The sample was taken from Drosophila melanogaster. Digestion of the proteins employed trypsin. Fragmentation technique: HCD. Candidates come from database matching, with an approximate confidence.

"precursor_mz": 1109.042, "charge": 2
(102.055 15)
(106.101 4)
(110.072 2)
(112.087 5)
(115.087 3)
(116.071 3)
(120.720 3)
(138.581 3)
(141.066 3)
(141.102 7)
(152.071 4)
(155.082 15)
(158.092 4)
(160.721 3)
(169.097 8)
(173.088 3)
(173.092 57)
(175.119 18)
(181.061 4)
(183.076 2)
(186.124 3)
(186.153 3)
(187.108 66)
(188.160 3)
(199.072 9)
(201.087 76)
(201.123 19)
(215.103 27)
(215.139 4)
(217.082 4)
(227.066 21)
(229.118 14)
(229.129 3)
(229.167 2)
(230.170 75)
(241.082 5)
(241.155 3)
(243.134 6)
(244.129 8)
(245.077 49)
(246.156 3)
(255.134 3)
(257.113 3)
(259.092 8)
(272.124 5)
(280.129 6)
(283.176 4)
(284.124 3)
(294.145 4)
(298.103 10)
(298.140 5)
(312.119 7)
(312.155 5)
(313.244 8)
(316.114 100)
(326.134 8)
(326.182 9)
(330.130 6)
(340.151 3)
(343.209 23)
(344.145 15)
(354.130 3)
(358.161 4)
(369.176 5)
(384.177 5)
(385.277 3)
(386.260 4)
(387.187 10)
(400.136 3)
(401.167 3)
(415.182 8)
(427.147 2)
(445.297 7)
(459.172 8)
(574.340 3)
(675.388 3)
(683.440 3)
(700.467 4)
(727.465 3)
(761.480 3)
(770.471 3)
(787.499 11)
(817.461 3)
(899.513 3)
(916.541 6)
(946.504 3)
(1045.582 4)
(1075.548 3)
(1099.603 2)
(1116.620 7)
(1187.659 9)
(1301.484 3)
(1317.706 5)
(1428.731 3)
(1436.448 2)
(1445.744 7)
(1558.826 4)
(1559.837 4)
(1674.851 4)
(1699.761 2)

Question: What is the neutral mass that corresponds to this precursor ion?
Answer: M = (m/z − 1.00728) × 2 = 2216.069 Da.

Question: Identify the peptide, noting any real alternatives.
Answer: AEDVEDIEEAAEESK[+229.1629]PAR (confidence 0.99)

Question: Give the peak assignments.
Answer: {"175.119": "y1", "246.156": "y2", "343.209": "y3", "700.467": "y4", "787.499": "y5", "916.541": "y6", "1045.582": "y7", "1116.620": "y8", "1187.659": "y9", "1445.744": "y11", "1558.826": "y12", "201.087": "b2", "316.114": "b3", "415.182": "b4", "158.092": "y1-NH3", "229.129": "y2-NH3", "326.182": "y3-NH3", "683.440": "y4-NH3", "770.471": "y5-NH3", "899.513": "y6-NH3", "1099.603": "y8-NH3", "183.076": "b2-H2O", "298.103": "b3-H2O", "173.092": "a2", "387.187": "a4", "272.124": "internal-EAA", "312.119": "internal-EEA-H2O", "326.134": "internal-EDV-H2O", "330.130": "internal-EEA", "340.151": "internal-EDI-H2O", "344.145": "internal-EDV", "358.161": "internal-EDI", "401.167": "internal-EEAA", "459.172": "internal-DVED", "574.340": "internal-ESK[+229.1629]", "102.055": "E immonium", "112.087": "R-NH3 immonium", "230.170": "whole tag", "1559.837": "y12 13C"}